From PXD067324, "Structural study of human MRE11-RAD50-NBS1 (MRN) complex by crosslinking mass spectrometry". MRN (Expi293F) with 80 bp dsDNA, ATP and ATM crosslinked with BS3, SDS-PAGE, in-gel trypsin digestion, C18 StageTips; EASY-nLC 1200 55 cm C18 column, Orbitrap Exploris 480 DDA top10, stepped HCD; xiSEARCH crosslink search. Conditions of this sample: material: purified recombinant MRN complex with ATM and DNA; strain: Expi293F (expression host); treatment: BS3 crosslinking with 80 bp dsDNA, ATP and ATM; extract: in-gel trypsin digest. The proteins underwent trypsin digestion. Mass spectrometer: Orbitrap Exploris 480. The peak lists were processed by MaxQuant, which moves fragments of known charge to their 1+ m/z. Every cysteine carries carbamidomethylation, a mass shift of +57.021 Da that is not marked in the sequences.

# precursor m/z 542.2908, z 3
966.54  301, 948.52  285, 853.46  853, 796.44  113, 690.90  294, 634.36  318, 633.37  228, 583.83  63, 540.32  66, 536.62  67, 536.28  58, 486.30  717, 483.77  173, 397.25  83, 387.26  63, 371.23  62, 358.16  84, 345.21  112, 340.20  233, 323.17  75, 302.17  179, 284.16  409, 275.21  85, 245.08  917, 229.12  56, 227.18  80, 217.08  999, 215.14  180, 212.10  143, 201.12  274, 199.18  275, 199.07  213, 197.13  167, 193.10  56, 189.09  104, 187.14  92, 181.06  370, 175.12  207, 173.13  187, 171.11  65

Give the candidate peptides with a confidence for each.
DELTSLLGYFPNKK
Chance of being right: 99%

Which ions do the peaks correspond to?
int. LG: 171.11
int. SL-CO: 173.13
int. LT-CO: 187.14
int. TS: 189.09
int. LT-H2O: 197.13
int. LL-CO: 199.18
int. SL: 201.12
int. PN: 212.10
int. LT: 215.14
a2: 217.08
int. LL: 227.18
b2: 245.08
y2: 275.21
int. LTS-H2O: 284.16
int. LTS: 302.17
int. PNK: 340.20
b3: 358.16
int. SLLG: 371.23
y8^2+: 483.77
y4: 486.30
parent-H2O^3+: 536.28
parent-H2O^3+ isotope: 536.62
y9^2+: 540.32
y10^2+: 583.83
y5: 633.37
y11^2+: 634.36
y12^2+: 690.90
y6: 796.44
y7: 853.46
y8: 966.54

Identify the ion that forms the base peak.
The ion observed at m/z 217.08 is a2. It represents the first 2 residues (DE), charge 1+, minus CO.

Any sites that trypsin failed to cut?
It contains 1, located after K13.

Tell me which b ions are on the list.
b2 and b3.

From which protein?
DNA repair protein RAD50 (RAD50, Q92878), residues 561 to 574.